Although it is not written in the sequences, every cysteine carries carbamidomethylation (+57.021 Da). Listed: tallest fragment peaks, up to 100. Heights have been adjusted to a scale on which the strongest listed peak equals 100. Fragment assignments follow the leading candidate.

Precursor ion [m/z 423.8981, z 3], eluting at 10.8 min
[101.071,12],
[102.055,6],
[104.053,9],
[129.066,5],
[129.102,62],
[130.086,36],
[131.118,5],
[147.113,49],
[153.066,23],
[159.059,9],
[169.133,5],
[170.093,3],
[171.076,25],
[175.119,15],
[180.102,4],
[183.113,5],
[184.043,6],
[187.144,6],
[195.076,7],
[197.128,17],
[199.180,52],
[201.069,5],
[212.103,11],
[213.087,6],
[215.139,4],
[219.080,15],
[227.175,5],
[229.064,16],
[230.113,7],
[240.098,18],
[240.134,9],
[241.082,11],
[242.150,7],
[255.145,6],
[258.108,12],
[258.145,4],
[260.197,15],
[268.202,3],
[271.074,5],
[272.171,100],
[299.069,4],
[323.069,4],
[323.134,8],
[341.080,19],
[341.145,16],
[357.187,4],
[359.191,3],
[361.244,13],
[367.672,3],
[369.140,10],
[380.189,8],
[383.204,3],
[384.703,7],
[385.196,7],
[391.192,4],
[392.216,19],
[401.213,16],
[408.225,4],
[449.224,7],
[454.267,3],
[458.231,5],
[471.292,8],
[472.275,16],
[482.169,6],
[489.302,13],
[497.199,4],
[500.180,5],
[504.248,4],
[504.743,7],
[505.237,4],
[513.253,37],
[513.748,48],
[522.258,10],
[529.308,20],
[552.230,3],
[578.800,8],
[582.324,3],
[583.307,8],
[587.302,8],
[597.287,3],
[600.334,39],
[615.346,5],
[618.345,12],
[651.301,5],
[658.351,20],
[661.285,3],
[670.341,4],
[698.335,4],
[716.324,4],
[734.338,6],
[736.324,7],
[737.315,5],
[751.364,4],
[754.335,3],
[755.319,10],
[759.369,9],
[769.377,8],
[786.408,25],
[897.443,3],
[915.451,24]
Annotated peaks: y1 +R (175.119), y2 +P (272.171), y3 +E (401.213), y4 +K (529.308), y5 +E (658.351), y6 +Q (786.408), y7 +E (915.451), y7++ (458.231), y8++ +Q (522.258), y9++ +I (578.800), b2 +LI (227.175), y2-NH3 (255.145), y3-H2O (383.204), y6-NH3 (769.377), y6-H2O++ (384.703), y6-NH3++ (385.196), y7-H2O (897.443), y7-H2O++ (449.224), y8-H2O++ (513.253), y8-NH3++ (513.748), a2 (199.180), imm(Q) (101.071), imm(E) (102.055)
Suggested sequence: LIQEQEKEPR
Confidence in the match: confident
Modified residues: none; Chemical formula: C54H92N16O19; Theoretical neutral mass: 1268.6725 Da; Matched intensity: 37%; Cleavages seen: 9 of 9; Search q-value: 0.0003; Protein match: Atrial natriuretic peptide-converting enzyme (CORIN, Q9Y5Q5); Order not fixed by the main ion series: none

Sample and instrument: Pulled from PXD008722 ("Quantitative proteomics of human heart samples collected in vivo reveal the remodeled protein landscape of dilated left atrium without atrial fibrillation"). Origin (species): Homo sapiens. The sample: material: right atrium biopsy; clinical group: mitral valve regurgitation; fraction: 10. Proteins were digested with trypsin. Spectra were acquired by HCD fragmentation; the instrument was Q Exactive.